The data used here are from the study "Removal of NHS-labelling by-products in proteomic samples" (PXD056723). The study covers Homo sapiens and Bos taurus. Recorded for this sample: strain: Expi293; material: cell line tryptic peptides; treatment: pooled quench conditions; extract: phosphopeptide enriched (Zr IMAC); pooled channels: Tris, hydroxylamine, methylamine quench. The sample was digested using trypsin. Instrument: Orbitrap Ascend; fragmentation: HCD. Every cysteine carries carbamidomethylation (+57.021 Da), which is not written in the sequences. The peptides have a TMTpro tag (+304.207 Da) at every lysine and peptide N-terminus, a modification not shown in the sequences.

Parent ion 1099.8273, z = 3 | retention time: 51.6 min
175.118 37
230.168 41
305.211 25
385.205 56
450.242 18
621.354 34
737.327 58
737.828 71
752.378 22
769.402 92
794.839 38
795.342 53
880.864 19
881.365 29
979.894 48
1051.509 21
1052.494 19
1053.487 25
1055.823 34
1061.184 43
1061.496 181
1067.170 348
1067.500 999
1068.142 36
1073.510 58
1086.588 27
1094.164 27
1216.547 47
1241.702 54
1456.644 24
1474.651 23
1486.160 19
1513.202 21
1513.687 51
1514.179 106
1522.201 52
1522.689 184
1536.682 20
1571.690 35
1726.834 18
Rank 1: QKFNDS[Phospho]EGDDTEETEDYRQFR
Confidence in the match: 0.90
Other contenders: none
PTMs: phosphorylation on S6
Error: -4.7 ppm
Matched intensity: 65%
Bonds covered: 7 of 20
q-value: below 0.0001
Fragment annotation:
- precursor-H3PO4^3+i, 1067.500
- precursor-H3PO4^3, 1067.170
- y(5), 769.402
- y(11)^2+i, 737.828
- y(11)^2, 737.327
- y(5)^2, 385.205
- b(5), 1241.702
- y(12)^2+i, 795.342
- y(16)-H3PO4^2, 979.894
- y(12)^2, 794.839
- y(1), 175.118
- b(5)^2, 621.354
- y(14)^2+i, 881.365
- whole tag, 305.211
- y(5)-NH3, 752.378
- y(14)^2, 880.864
- b(10)-H3PO4, 1726.834
- y(3), 450.242